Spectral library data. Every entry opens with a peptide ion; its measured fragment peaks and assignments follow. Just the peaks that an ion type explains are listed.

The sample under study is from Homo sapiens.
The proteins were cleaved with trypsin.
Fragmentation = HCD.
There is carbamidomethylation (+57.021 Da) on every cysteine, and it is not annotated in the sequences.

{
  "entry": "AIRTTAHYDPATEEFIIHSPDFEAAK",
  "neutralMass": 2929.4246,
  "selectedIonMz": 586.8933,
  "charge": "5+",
  "mz_array": [102.055,110.071,120.081,129.102,130.086,136.076,147.113,157.133,201.123,213.087,225.098,251.150,277.116,289.186,376.214,492.231,501.237,515.259,548.774,557.781,563.785,599.303,614.364,640.822,687.856,705.344,714.347,751.420,752.378,777.377,778.868,779.373,864.410,1001.468,1029.510],
  "intensity_array": [270,344,490,134,102,118,180,98,194,65,64,92,65,66,142,71,191,999,70,124,249,302,119,294,132,115,105,100,77,215,80,115,214,144,209],
  "ann": ["imm E","imm H","imm F","y1-H2O","y1-NH3","imm Y","y1","a2","y2-NH3","int. DP","int. HS","int. IH","int. EF","y3","b7(2+)","y9-H2O(2+)","y9(2+)","b9(2+)","y10-H2O(2+)","y10(2+)","b10(2+)","b11(2+)","b6","b12-H2O(2+)","y12(2+)","b13-H2O(2+)","b13(2+)","b7","y13(2+)","y7","b14(2+)","b14(2+) iso1","y8","y9","b9"]
}
Confidence: 99%

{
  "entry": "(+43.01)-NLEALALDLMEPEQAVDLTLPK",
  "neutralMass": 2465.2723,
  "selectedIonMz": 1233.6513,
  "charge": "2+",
  "mz_array": [129.102,147.113,158.056,226.155,244.166,271.140,314.171,355.161,357.249,400.183,426.197,428.213,453.207,454.191,458.298,471.220,525.266,571.383,584.304,640.292,655.341,686.409,768.425,883.453,996.537,1210.669,1321.694,1339.714,1470.751,1583.838,1698.858],
  "intensity_array": [70,69,65,42,329,134,97,59,95,397,45,35,31,44,64,999,53,73,852,68,844,89,269,89,67,378,36,145,97,50,51],
  "ann": ["y1-H2O","y1","b1","y2-H2O","y2","b2","int. LEA","int. PEQ","y3","b3","int. PEQA","int. EQAV","b4-H2O","b4-NH3","y4","b4","int. PEQAV","y5","b5","int. PEQAVD","b6","y6","b7","b8","b9","y11","y12-H2O","y12","y13","y14","y15"]
}
Confidence: 99%